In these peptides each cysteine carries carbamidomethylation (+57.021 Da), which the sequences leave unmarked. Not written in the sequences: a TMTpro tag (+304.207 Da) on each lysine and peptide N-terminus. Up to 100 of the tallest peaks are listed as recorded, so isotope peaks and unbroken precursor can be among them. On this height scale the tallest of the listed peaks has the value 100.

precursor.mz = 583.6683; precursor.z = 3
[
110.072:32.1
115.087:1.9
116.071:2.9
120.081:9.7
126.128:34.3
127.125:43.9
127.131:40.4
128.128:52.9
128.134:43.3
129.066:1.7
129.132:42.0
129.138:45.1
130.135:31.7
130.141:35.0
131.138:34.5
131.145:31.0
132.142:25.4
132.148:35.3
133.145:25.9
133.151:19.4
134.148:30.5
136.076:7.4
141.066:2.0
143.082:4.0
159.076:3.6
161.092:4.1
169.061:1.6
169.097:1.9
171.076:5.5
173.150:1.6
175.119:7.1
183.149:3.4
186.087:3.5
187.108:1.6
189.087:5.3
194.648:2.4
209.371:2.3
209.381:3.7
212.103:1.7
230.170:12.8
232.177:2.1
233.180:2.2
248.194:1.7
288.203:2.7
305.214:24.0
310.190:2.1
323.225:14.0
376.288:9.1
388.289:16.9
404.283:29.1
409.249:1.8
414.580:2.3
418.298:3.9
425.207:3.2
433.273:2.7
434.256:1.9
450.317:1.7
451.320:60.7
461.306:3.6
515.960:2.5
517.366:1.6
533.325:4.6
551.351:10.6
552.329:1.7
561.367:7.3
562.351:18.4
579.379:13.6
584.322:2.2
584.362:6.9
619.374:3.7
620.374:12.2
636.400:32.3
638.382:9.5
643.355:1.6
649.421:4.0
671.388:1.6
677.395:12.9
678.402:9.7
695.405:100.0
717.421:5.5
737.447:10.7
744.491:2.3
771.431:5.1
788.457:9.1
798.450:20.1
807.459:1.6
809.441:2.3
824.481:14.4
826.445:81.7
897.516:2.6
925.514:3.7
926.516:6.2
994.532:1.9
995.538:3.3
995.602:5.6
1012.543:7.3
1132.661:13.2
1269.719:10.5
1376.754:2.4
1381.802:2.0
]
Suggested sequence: VFSGMVSTGQK - secure, 99%
Chemical formula: C65[13C]14H131N15[15N]4O22S
Monoisotopic mass: 1747.9788 Da
Order not fixed by the main ion series: none
Annotation: [(120.081, "immonium F"), (126.128, "reporter ion"), (127.125, "reporter ion"), (127.131, "reporter ion"), (128.128, "reporter ion"), (128.134, "reporter ion"), (129.132, "reporter ion"), (129.138, "reporter ion"), (130.135, "reporter ion"), (130.141, "reporter ion"), (131.138, "reporter ion"), (131.145, "reporter ion"), (132.142, "reporter ion"), (132.148, "reporter ion"), (133.145, "reporter ion"), (133.151, "reporter ion"), (134.148, "reporter ion"), (141.066, "TG-H2O internal"), (159.076, "TG internal"), (161.092, "ST-CO internal"), (169.097, "VS-H2O internal"), (171.076, "ST-H2O internal"), (186.087, "GQ internal"), (187.108, "VS internal"), (189.087, "ST internal"), (305.214, "tag ion"), (310.190, "y3-NH3^2+"), (376.288, "a1"), (404.283, "b1"), (451.320, "y1"), (551.351, "b2"), (561.367, "y2-H2O"), (562.351, "y2-NH3"), (579.379, "y2"), (619.374, "y3-NH3"), (620.374, "b3-H2O"), (636.400, "y3"), (638.382, "b3"), (677.395, "b4-H2O"), (678.402, "b4-H2O isotope"), (695.405, "b4"), (737.447, "y4"), (798.450, "a5"), (807.459, "y5-NH3"), (824.481, "y5"), (826.445, "b5"), (897.516, "a6"), (925.514, "b6"), (994.532, "b7-H2O"), (1012.543, "b7")]

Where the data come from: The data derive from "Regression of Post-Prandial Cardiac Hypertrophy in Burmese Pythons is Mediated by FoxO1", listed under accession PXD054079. Source species: Python bivittatus. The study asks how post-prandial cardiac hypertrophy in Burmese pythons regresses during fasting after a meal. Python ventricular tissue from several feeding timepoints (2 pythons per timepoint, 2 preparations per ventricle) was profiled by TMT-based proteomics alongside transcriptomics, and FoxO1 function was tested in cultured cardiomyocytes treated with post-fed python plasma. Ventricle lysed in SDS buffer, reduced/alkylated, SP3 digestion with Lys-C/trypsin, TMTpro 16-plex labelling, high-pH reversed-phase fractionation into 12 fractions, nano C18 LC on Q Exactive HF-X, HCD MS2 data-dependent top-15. Protein digestion was performed with trypsin. The spectra were recorded on Q Exactive HF-X. Peaks come from MaxQuant's processed lists, in which most multiply charged fragments are given as 1+.